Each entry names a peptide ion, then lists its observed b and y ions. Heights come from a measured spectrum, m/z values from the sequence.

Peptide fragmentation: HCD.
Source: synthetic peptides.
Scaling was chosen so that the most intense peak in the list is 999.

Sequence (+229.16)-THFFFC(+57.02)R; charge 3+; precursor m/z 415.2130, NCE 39
175.119 350 y1
234.642 150 b2++
308.176 50 b3++
331.218 799 b1
335.150 220 y2
381.710 10 b4++
457.211 10 y6++
468.277 999 b2
482.218 619 y3
615.345 80 b3
629.286 639 y4
776.355 150 y5

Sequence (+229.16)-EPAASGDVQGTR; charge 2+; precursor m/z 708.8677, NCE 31
175.119 80 y1
333.188 10 y3
359.213 929 b1
456.266 20 b2
461.247 10 y4
527.303 50 b3
529.765 90 y11++
560.315 519 y5
598.340 60 b4
685.372 30 b5
732.363 30 y7
819.396 60 y8
857.420 480 b7
890.433 70 y9
956.489 70 b8
961.470 40 y10
1058.522 999 y11
1084.547 60 b9
1141.569 10 b10
1242.616 40 b11

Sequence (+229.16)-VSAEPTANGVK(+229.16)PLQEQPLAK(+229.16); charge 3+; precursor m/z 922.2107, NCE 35
329.239 490 b1
376.276 739 y1
416.271 260 b2
447.313 350 y2
487.308 270 b3
560.397 70 y3
616.350 879 b4
626.877 20 y9++
657.450 999 y4
713.403 50 b5
756.943 729 b11++
785.508 160 y5
805.506 240 y10++
814.451 100 b6
855.040 30 y11++
862.011 100 b13++
883.551 60 y12++
885.488 120 b7
914.551 160 y6
926.041 110 b14++
940.572 60 y13++
976.091 60 y14++
990.562 210 b15++
999.531 150 b8
1042.609 170 y7
1054.591 270 b16++
1056.552 190 b9
1075.141 340 y16++
1139.662 70 y17++
1155.621 210 b10
1159.660 40 b18++
1195.178 40 b19++
1218.697 110 y19++
1252.746 599 y9
1512.879 110 b11
1610.004 80 y10

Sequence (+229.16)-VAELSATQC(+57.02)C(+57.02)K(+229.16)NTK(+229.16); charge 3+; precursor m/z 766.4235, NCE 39
329.239 809 b1
376.276 450 y1
400.276 509 b2
474.816 70 y4++
477.323 280 y2
529.318 999 b3
554.831 70 y5++
591.366 320 y3
634.846 110 y6++
642.402 370 b4
698.876 60 y7++
729.434 420 b5
749.400 160 y8++
784.918 80 y9++
800.472 200 b6
828.434 230 y10++
884.976 150 y11++
901.519 120 b7
948.624 90 y4
985.016 310 y13++

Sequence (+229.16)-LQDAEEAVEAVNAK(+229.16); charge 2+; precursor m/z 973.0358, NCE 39
343.254 549 b1
376.276 759 y1
447.313 380 y2
471.313 280 b2
561.356 569 y3
586.340 999 b3
657.377 180 b4
660.424 200 y4
731.461 300 y5
786.419 420 b5
860.504 280 y6
915.462 549 b6
959.572 160 y7
986.499 579 b7
1030.609 150 y8
1085.568 300 b8
1214.610 340 b9
1285.647 240 b10
1359.732 150 y11
1384.716 180 b11
1474.759 100 y12

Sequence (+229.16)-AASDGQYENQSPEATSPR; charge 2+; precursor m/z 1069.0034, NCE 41
175.119 170 y1
272.172 340 y2
301.207 779 b1
359.204 170 y3
372.244 470 b2
459.276 210 b3
460.251 130 y4
531.289 420 y5
574.303 999 b4
631.325 180 b5
757.384 310 y7
759.383 519 b6
844.416 180 y8
922.447 220 b7
972.474 60 y9
1051.489 180 b8
1086.517 140 y10
1165.532 140 b9
1215.560 110 y11
1293.591 70 b10
1563.703 120 y14

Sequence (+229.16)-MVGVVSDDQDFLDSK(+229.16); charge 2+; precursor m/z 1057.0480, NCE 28
361.211 285 b1
460.279 428 b2
463.308 999 y2
517.301 143 b3
578.335 143 y3
616.369 428 b4
715.437 428 b5
838.487 428 y5
917.496 285 b7
1032.523 428 b8
1081.573 285 y7
1196.600 285 y8
1275.609 285 b10
1398.659 285 y10
1497.727 143 y11
1650.788 143 b13

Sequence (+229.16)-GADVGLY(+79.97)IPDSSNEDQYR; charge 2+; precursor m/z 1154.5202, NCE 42
175.119 270 y1
287.192 170 b1
338.182 80 y2
358.229 120 b2
466.241 450 y3
473.256 999 b3
572.324 150 b4
581.268 90 y4
629.346 280 b5
710.310 20 y5
742.430 230 b6
824.353 20 y6
911.385 20 y7
985.459 100 b7
998.417 200 y8
1098.543 20 b8
1113.444 10 y9
1210.497 60 y10

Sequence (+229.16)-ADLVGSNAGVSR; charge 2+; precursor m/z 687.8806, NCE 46
175.119 370 y1
262.151 80 y2
301.207 150 b1
361.219 20 y3
416.234 999 b2
418.241 70 y4
489.278 80 y5
529.318 500 b3
603.321 40 y6
628.387 270 b4
685.408 190 b5
690.353 30 y7
747.374 100 y8
772.440 110 b6
846.443 70 y9
886.483 110 b7
957.520 50 b8
959.527 220 y10
1014.542 50 b9
1074.554 30 y11

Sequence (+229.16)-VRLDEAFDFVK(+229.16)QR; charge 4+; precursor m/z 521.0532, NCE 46
175.119 519 y1
243.174 310 b2++
299.716 30 b3++
303.178 100 y2
329.239 180 b1
330.721 40 y3++
357.229 999 b4++
380.256 50 y4++
421.750 310 b5++
453.790 500 y5++
457.269 200 b6++
485.340 50 b2
511.303 120 y6++
530.803 120 b7++
584.837 80 y7++
588.317 829 b8++
593.678 20 b11+++
598.424 20 b3
620.356 80 y8++
636.365 10 b12+++
660.435 30 y3
661.851 60 b9++
684.877 40 y9++
711.385 20 b10++
713.451 70 b4
742.391 20 y10++
798.933 10 y11++
842.493 50 b5
876.983 10 y12++
913.530 40 b6
1060.599 10 b7
1175.626 100 b8
1322.694 10 b9

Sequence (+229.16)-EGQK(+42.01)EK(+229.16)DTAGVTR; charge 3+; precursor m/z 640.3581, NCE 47
175.119 939 y1
276.167 90 y2
359.213 340 b1
375.235 70 y3
416.234 170 b2
432.257 150 y4
503.294 180 y5
538.817 50 y8++
544.293 300 b3
600.853 80 b6++
604.341 999 y6
658.367 410 b7++
708.890 90 b8++
714.398 200 b4
719.368 120 y7
744.409 140 b9++
772.920 230 b10++
780.931 50 y12++
843.441 200 b5
872.978 60 b12++

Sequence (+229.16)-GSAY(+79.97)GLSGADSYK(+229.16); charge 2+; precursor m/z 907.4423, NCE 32
287.192 180 b1
374.224 210 b2
376.276 480 y1
445.261 140 b3
539.339 100 y2
626.371 999 y3
688.290 120 b4
741.398 130 y4
745.312 90 b5
812.435 50 y5
869.457 180 y6
956.489 260 y7
1002.450 40 b8
1069.573 60 y8
1126.594 150 y9
1188.514 440 b10
1275.546 30 b11
1369.624 60 y10
1438.609 40 b12
1440.661 50 y11
1527.693 50 y12